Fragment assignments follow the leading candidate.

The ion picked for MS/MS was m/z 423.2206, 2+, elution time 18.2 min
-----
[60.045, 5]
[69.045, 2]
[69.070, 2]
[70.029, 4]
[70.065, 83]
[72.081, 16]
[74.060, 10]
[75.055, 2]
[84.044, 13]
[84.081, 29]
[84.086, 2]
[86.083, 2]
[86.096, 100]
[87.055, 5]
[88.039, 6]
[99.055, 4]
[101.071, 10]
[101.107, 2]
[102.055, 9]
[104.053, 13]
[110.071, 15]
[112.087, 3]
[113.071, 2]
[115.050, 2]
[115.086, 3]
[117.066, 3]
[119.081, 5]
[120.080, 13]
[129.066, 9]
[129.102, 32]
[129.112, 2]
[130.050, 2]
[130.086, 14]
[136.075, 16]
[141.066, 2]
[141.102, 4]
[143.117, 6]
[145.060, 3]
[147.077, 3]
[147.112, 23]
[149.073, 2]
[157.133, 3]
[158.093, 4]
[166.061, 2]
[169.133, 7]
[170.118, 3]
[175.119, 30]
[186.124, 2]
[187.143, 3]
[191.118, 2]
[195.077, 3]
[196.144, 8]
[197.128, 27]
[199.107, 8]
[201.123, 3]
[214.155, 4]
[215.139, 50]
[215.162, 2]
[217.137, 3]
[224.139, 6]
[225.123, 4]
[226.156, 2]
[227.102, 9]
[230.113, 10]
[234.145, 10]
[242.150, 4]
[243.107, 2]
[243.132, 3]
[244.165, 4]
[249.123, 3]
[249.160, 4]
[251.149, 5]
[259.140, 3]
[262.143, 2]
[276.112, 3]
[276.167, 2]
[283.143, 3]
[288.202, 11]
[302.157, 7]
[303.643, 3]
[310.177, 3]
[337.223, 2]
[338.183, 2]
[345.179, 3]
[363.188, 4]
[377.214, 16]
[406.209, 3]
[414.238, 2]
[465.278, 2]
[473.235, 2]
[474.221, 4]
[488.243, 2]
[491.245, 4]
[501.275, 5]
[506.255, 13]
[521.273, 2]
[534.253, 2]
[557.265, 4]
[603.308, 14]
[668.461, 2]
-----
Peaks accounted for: 175.119 y1, 276.167 y2, 377.214 y3, 506.255 y4, 603.308 y5, 302.157 y5++, 243.132 b2, 158.093 y1-NH3, 259.140 y2-NH3, 488.243 y4-H2O, 225.123 b2-H2O, 102.055 a1, 215.139 a2, 199.107 internal PE-CO, 227.102 internal PE, 70.065 Imm-P, 74.060 Imm-T, 84.044 Imm-E-H2O, 86.096 Imm-L/I, 112.087 Imm-R-NH3, 129.112 Imm-R
Leading candidate: EIPETTR
Certainty: almost certain
Lower-ranked matches: none
Molecular formula: C35H60N10O14
Cleavages seen: 5 of 6
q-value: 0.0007
From protein: U4/U6 small nuclear ribonucleoprotein Prp4 (PRPF4, O43172)
Residues: 201-207
Species: Homo sapiens
Order not shown by the fragments: E1-I2

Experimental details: Species listed for the study: Caenorhabditis elegans and Homo sapiens. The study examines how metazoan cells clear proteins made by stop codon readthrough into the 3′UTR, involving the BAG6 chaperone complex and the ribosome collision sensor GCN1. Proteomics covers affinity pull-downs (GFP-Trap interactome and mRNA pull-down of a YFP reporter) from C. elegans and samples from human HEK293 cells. The protease here was trypsin. How were the spectra acquired? On Q Exactive HF, using HCD.